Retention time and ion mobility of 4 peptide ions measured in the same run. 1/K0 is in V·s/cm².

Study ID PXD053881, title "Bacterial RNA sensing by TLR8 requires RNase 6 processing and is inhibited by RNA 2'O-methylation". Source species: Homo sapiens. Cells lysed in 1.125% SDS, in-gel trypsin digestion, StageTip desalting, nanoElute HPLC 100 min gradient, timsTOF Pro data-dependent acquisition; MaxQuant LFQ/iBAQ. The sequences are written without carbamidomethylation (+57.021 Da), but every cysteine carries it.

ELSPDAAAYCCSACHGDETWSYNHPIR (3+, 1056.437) RT 51.5 min; 1/K0 = 1.144
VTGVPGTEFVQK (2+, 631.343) RT 42.0 min; 1/K0 = 0.912
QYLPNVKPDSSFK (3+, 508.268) RT 40.0 min; 1/K0 = 0.804
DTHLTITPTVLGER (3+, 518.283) RT 56.2 min; 1/K0 = 0.782